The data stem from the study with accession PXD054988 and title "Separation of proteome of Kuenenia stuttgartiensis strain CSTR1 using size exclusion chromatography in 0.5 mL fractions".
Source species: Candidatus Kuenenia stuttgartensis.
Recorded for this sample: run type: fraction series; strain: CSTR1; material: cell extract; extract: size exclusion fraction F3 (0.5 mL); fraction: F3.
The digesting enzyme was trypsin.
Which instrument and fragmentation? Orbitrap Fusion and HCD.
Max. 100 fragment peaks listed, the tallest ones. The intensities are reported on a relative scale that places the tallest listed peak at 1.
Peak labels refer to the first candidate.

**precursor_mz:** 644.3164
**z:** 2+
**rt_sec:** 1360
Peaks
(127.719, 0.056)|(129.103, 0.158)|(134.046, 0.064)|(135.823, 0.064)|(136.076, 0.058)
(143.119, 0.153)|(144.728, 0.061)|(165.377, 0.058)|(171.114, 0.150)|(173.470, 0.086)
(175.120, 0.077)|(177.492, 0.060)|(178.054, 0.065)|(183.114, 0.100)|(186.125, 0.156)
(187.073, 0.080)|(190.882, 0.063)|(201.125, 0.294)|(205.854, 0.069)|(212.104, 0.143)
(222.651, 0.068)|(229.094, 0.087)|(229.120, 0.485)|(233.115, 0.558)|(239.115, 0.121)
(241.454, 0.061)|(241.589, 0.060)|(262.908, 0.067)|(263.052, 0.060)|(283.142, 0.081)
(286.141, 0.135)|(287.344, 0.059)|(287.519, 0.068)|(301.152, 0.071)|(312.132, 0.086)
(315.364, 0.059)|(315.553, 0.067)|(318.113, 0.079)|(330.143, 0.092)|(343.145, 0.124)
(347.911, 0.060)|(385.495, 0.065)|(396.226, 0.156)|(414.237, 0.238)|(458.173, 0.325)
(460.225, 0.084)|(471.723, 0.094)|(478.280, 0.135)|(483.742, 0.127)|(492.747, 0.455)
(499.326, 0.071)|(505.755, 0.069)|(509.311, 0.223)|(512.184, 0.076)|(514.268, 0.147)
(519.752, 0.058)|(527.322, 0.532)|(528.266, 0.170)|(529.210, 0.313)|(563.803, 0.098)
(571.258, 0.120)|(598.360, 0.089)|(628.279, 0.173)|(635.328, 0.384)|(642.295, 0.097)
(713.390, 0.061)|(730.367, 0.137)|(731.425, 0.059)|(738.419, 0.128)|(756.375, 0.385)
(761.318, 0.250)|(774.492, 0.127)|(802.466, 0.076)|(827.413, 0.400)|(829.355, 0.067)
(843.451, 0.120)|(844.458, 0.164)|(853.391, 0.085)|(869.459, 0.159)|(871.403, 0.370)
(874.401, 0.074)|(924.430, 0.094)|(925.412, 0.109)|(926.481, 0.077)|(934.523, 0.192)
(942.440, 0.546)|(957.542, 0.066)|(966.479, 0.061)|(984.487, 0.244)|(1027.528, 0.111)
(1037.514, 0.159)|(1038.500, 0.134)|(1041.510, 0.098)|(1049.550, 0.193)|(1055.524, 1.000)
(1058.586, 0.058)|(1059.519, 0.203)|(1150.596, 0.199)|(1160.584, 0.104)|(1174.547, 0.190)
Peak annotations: y1 (134.046) | internal AV-CO (143.119) | internal AV (171.114) | internal GK (186.125) | internal DA (187.073) | a2 (201.125) | internal PN (212.104) | b2 (229.120) | y2 (233.115) | b3 (286.141) | internal DGK (301.152) | internal MDA (318.113) | internal PNM (343.145) | b4-H2O (396.226) | b4 (414.237) | internal PNMD (458.173) | b9-H2O^2 (483.742) | b9^2 (492.747) | a5 (499.326) | b5-H2O (509.311) | b10-NH3^2 (519.752) | b5 (527.322) | b10^2 (528.266) | internal PNMDA (529.210) | internal PNMDAV (628.279) | b7 (738.419) | y7 (761.318) | b8 (869.459) | y8 (874.401) | b9-H2O (966.479) | b9 (984.487) | a10 (1027.528) | b10-H2O (1037.514) | b10-NH3 (1038.500) | y10-H2O (1041.510) | b10 (1055.524) | y10 (1059.519) | y11 (1174.547)
Call: IDGKLPNMDAVD - 99%
PTMs: none
Molecular formula: C54H90N14O20S
Calculated monoisotopic mass: 1286.6177 Da
Precursor error: +0.5 ppm
Explained intensity: 53%
Cleavages seen: 10 of 11
Precursor neutral mass: 1286.618 Da
Specificity: one end was not made by the enzyme
Order taken from the database: P6-N7